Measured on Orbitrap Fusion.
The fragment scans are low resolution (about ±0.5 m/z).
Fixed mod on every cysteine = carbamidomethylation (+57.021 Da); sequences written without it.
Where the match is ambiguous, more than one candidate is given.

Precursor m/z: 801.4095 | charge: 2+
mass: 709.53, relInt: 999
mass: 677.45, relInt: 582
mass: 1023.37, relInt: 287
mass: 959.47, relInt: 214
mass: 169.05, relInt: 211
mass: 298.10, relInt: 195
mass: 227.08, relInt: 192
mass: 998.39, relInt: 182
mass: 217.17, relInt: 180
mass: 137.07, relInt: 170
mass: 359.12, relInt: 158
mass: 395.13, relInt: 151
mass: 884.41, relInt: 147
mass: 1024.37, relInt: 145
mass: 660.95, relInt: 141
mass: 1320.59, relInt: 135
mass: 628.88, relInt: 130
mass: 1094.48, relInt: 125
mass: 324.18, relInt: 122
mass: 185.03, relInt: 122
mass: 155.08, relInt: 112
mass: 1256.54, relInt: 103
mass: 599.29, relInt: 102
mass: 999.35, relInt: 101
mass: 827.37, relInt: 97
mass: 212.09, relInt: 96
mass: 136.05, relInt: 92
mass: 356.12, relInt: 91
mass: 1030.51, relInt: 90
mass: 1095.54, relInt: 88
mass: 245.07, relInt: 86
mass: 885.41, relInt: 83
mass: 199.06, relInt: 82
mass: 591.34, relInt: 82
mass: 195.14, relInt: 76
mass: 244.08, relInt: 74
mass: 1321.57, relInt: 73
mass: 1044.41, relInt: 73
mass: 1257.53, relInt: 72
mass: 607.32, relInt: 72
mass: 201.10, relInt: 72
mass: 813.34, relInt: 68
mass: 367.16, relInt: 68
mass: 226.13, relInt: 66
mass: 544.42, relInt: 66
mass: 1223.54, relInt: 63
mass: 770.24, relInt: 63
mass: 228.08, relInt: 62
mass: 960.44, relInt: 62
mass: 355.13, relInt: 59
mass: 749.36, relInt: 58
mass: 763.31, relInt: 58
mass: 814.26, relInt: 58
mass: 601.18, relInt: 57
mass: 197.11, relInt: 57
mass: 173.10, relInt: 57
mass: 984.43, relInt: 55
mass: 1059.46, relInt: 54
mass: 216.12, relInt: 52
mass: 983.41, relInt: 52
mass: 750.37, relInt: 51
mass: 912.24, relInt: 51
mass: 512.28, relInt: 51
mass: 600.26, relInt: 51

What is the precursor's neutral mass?
Take the m/z, subtract 1.00728, multiply what remains by 2, and you get 1600.804 Da.

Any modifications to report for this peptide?
Yes, oxidation on M12 and a heavy SILAC label on K15.

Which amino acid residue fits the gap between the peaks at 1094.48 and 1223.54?
The observed gap, 129.06, agrees with the residue mass of glutamate (E), 129.04.

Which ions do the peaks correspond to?
155.08 y1 +K(+8)
212.09 y2 +G
359.12 y3 +F
827.37 y7
1023.37 y9 +PV
512.28 y9++
1094.48 y10 +A
1223.54 y11 +E
1320.59 y12 +P
660.95 y12++
709.53 y13++ +P
185.03 b2 +IA
137.07 y1-H2O
195.14 y2-NH3
136.05 imm. Y
1024.37 y9 13C
1095.54 y10 13C
1321.57 y12 13C

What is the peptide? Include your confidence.
- IAPPEAPVTGYM(ox)FGK(+8) (confident)

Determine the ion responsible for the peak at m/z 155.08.
The annotation at m/z 155.08 is y1, which stands for the last residue (K), charge 1+.

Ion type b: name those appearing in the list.
b2.

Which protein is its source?
Poly [ADP-ribose] polymerase 1 (PARP1, P09874), residues 879 to 893.